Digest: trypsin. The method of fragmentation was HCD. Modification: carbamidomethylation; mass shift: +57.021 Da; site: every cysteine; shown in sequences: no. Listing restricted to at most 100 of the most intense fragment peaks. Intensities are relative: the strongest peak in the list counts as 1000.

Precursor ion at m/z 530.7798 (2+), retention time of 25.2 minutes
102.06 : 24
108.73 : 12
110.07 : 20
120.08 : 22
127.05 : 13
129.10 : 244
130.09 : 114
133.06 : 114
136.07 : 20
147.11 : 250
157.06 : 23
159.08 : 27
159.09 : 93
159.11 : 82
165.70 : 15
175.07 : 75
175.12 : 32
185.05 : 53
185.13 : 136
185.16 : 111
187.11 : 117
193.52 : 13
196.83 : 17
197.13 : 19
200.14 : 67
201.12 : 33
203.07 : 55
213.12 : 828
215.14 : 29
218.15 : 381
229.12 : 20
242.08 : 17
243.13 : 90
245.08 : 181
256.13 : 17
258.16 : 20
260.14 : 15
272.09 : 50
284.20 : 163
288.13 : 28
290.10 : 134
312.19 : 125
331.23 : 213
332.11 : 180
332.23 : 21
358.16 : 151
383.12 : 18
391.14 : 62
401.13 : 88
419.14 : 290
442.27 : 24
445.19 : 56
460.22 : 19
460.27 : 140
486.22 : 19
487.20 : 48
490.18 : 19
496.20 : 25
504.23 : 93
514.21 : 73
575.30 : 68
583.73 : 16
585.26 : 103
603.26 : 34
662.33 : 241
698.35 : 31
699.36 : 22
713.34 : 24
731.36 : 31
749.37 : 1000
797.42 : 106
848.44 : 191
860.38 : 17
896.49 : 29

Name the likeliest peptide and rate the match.
(ac)-GLVSSDELAK
Est. probability: 99%

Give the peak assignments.
147.11: y1
218.15: y2
331.23: y3
460.27: y4
575.30: y5
662.33: y6
749.37: y7
848.44: y8
213.12: b2
312.19: b3
129.10: y1-18
130.09: y1-17
200.14: y2-18
201.12: y2-17
442.27: y4-18
731.36: y7-18
185.13: a2
284.20: a3
157.06: internal-SS-18
159.11: internal-VS-28
175.07: internal-SS
185.05: internal-SD-18
187.11: internal-VS
203.07: internal-SD
215.14: internal-EL-28
243.13: internal-EL
245.08: internal-DE
272.09: internal-SSD-18
290.10: internal-SSD
332.11: internal-SDE
358.16: internal-DEL
419.14: internal-SSDE
445.19: internal-SDEL
102.06: imm(E)

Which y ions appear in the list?
y1, y2, y3, y4, y5, y6, y7 and y8.

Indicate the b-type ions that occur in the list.
b2 and b3.